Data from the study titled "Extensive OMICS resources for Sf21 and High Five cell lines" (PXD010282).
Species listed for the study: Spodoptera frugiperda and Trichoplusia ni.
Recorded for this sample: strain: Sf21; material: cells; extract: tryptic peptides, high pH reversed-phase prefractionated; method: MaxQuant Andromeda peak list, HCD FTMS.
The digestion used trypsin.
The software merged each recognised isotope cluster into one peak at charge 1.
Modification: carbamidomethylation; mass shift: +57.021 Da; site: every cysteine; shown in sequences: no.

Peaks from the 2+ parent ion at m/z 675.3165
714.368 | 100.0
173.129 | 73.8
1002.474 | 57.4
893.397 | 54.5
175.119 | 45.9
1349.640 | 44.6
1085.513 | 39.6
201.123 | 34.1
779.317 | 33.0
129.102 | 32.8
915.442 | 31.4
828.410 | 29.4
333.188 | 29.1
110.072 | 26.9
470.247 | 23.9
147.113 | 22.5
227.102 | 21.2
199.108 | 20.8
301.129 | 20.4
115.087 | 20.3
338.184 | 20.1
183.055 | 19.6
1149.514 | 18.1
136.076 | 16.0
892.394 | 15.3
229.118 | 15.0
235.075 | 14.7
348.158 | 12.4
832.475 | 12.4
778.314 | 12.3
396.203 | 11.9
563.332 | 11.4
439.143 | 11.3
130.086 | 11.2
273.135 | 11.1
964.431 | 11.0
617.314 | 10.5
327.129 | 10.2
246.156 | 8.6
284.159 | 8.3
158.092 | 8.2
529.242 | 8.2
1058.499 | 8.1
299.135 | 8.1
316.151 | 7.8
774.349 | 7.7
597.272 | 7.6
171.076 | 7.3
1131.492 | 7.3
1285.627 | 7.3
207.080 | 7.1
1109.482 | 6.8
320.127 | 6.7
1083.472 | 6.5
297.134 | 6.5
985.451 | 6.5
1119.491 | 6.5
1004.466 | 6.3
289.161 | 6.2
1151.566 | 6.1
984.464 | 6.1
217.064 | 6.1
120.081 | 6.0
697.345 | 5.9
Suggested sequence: SLM[+15.9949]SSNPFHSAR
P(correct): 99%
Mods: oxidation on M3
Intensity explained: 53%
Backbone bonds with an ion: 10 of 11
Order not shown by the fragments: S1-L2
Peak identities: 714.368 y6 | 173.129 a2 | 1002.474 y9 | 175.119 y1 | 1085.513 y10-CH4SO | 201.123 b2 | 915.442 y8 | 828.410 y7 | 333.188 y3 | 110.072 immonium H | 470.247 y4 | 1149.514 y10 | 235.075 int M[+15.9949]S | 348.158 b3 | 617.314 y5 | 246.156 y2 | 284.159 b3-CH4SO | 158.092 y1-NH3 | 299.135 int SNP | 1131.492 y10-H2O | 207.080 int M[+15.9949]S-CO | 985.451 y9-NH3 | 984.464 y9-H2O | 217.064 int M[+15.9949]S-H2O | 120.081 immonium F | 697.345 y6-NH3